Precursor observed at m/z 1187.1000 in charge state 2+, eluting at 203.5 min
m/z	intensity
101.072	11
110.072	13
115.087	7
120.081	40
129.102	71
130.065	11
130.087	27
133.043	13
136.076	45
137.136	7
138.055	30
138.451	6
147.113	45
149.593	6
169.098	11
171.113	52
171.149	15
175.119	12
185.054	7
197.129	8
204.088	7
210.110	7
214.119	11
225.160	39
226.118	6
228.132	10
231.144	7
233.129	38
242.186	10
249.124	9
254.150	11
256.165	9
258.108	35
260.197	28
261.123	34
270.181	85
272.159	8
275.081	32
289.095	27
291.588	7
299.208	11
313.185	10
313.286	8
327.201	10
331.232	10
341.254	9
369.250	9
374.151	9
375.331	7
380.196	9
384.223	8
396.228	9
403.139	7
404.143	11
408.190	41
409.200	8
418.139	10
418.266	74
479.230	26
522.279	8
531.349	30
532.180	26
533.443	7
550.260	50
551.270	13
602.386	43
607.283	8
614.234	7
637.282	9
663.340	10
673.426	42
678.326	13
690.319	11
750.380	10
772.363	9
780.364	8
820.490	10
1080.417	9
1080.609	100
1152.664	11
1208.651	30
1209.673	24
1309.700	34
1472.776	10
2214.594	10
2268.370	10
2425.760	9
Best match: IGVVGGC(+57.02)QEYTGAPYFAAISALK via the M+1 peak [tentative, 55%]; or IGVVGGC(+57.02)Q(+0.98)EYTGAPYFAAISALK [speculative, 30%]
The 1 Da shift has two readings: isotope or deamidation.
Protein's organism: Homo sapiens
Fragment annotation, taking the likeliest candidate:
y1 147.11
y2 260.20
y3 331.23
y4 418.27
y5 531.35
y6 602.39
y7 673.43
y8 820.49
y10 1080.61
y13 1309.70
y14 1472.78
b2 171.11
b3 270.18
b4 369.25
y1-H2O 129.10
y1-NH3 130.09
a3 242.19
a4 341.25
int AP 169.10
int VGG 214.12
int GAP 226.12
int PY-CO 233.13
int AIS-H2O 254.15
int GVV 256.17
int QE 258.11
int PY 261.12
int AIS 272.16
int GGC(+57.02) 275.08
int C(+57.02)Q 289.10
int GVVG 313.19
int VGGC(+57.02) 374.15
int GGC(+57.02)Q 403.14
int PYF 408.19
int C(+57.02)QE 418.14
int APYF 479.23
Imm-Q 101.07
Imm-F 120.08
Imm-C(cam) 133.04
Imm-Y 136.08

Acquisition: Sample source (organism): Homo sapiens. Experimental condition: material: peripheral blood mononuclear cells; treatment: inflammatory stimulation plus dexamethasone; extract: cytoplasmic proteins. Protease used: trypsin. Peptide fragmentation: HCD.